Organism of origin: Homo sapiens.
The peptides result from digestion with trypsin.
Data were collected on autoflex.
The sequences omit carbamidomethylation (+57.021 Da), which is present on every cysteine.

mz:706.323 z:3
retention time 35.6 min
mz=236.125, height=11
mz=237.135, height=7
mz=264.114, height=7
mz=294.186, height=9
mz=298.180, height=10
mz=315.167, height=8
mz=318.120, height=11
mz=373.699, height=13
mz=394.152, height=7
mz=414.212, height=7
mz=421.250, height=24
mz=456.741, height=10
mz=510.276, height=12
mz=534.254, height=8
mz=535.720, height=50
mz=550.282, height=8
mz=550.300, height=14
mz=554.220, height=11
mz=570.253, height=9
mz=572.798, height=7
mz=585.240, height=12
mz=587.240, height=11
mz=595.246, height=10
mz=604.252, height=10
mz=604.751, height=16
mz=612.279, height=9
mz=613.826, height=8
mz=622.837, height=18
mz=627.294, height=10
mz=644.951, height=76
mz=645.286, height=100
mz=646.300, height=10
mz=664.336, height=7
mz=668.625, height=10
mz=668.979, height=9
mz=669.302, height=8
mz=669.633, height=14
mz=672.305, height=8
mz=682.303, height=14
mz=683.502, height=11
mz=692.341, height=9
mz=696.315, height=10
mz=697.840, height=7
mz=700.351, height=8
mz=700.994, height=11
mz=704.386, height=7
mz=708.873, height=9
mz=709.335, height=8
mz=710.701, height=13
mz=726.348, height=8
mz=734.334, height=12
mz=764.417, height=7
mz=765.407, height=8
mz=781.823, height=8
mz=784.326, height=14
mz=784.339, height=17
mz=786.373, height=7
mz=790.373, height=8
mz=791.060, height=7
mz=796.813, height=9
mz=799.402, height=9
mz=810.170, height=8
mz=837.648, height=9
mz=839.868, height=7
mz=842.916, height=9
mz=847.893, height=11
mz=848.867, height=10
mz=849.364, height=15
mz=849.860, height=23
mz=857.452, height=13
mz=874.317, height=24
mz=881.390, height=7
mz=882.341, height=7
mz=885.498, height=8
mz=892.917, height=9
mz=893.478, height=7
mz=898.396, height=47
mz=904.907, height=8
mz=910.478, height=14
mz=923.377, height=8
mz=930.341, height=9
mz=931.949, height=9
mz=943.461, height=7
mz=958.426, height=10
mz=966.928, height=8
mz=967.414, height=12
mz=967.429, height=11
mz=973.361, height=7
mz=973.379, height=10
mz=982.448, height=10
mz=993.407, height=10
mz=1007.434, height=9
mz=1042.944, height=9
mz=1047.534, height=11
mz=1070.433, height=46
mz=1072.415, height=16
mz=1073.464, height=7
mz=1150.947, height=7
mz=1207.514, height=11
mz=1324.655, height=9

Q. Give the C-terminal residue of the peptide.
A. It is arginine (R).

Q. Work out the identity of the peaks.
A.
585.24 y4
874.32 y6 +EC
973.38 y7 +V
1070.43 y8 +P
535.72 y8 2+
1207.51 y9 +H
604.25 y9 2+
784.34 y12 2+ +NVF
848.87 y13 2+ +E
898.40 y14 2+ +V
966.93 y15 2+ +H
644.95 y15 3+
421.25 b4
550.30 b5 +E
664.34 b6 +N
910.48 b8 +VF
1047.53 b9 +H
572.80 b10 2+ +P
318.12 y2-NH3
595.25 y9-H2O 2+
839.87 y13-H2O 2+
958.43 y15-NH3 2+
373.70 b7-NH3 2+
613.83 b11-NH3 2+
645.29 y15 3+ M+1
849.36 y13 2+ M+1
849.86 y13 2+ M+2
967.43 y15 2+ M+1

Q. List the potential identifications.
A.
#1 LAHVENVFHPVECSYCR (confidence 99%)